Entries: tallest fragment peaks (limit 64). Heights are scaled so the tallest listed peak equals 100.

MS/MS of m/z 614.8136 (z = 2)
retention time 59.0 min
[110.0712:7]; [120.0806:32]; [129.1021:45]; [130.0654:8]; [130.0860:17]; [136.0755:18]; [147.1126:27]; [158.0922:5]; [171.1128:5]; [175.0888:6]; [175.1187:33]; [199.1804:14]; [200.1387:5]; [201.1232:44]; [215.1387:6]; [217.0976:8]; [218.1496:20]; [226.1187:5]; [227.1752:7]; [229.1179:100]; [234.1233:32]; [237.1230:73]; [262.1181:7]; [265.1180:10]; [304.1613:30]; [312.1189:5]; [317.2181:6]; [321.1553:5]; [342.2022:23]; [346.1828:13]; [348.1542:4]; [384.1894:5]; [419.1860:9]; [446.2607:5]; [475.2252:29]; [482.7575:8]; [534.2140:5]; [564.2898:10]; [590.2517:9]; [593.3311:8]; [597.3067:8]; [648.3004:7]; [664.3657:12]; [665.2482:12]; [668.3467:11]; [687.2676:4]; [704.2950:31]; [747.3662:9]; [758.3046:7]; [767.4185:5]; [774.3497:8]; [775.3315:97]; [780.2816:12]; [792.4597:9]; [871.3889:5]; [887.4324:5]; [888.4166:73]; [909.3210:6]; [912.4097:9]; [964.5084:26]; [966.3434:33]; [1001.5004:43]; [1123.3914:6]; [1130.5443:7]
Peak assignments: 147.1126 -> y1, 218.1496 -> y2, 317.2181 -> y3, 446.2607 -> y4, 593.3311 -> y5, 664.3657 -> y6, 792.4597 -> y7, 964.5084 -> y9, 482.7575 -> y9++, 564.2898 -> y10++, 265.1180 -> b2, 912.4097 -> b8, 129.1021 -> y1-H2O, 130.0860 -> y1-NH3, 200.1387 -> y2-H2O, 201.1232 -> y2-NH3, 237.1230 -> a2, 348.1542 -> int. AFE, 120.0806 -> Imm-F, 136.0755 -> Imm-Y
Candidate: TYGDKAFEVAK
Assignment confidence: very strong
PTMs: none
Molecular formula: C56H85N13O18
Calculated mass: 1227.6136 Da
Mass error: -0.7 ppm
Share of listed intensity explained: 34%
Bonds covered: 9 of 10
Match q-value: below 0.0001
Protein: Glycerol-3-phosphate dehydrogenase, mitochondrial (Gpd2, Q64521)
Position in protein: 500-510
Organism: Mus musculus
Another precursor seems to contribute: NFGEDMDDER/2 at m/z 614.23, with 175.1187 -> y1, 262.1181 -> b2, 304.1613 -> y2, 419.1860 -> y3, 534.2140 -> y4, 780.2816 -> y6, 909.3210 -> y7, 966.3434 -> y8

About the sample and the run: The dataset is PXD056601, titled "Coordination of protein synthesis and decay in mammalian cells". organism=Mus musculus. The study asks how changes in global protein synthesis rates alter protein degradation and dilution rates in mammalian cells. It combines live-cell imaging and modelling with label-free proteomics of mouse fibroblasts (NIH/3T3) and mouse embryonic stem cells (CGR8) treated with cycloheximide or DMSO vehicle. Proteins were subjected to digestion with trypsin. MS instrument: Orbitrap Exploris 480 | fragmentation: HCD.